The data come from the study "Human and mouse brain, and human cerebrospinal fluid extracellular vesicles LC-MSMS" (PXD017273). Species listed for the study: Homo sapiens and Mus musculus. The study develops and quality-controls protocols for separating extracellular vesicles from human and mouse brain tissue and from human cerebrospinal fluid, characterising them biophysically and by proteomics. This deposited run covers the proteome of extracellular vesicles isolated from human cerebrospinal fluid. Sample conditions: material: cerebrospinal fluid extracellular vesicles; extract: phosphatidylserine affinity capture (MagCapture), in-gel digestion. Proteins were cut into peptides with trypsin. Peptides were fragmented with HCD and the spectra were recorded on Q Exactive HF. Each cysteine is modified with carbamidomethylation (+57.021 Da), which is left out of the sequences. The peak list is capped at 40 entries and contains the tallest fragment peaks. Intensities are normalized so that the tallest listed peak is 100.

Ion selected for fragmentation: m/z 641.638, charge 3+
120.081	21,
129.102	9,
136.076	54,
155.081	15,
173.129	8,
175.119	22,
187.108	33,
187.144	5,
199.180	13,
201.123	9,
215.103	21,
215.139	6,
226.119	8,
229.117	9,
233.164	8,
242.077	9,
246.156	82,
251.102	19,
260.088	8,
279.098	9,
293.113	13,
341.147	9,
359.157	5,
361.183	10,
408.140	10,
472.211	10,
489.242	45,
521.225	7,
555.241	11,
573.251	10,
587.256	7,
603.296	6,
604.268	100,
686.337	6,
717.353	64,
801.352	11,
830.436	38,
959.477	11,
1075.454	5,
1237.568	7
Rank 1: AE[+14.0157]DGSVIDYELIDQDAR [good, 85%]; alternatively other [speculative, 15%]
Modified residues: methylation on E2; Theoretical neutral mass: 1921.8905 Da; Explained intensity: 83%
Peak assignments: {"604.268": "y_5+", "246.156": "y_2+", "717.353": "y_6+", "136.076": "Imm-Y", "489.242": "y_4+", "830.436": "y_7+", "187.108": "a_2+", "175.119": "y_1+", "215.103": "b_2+", "251.102": "int DY-CO", "293.113": "int YE", "555.241": "b_6-H2O+", "959.477": "y_8+", "573.251": "b_6+", "408.140": "int DYE", "472.211": "y_4-NH3+", "361.183": "y_3+", "201.123": "int ID-CO", "242.077": "int DGS-H2O", "229.117": "int ID", "279.098": "int DY", "260.088": "int DGS", "1237.568": "y_10+", "521.225": "int IDYE", "686.337": "b_7+", "359.157": "int DGSV", "1075.454": "b_10-H2O+"}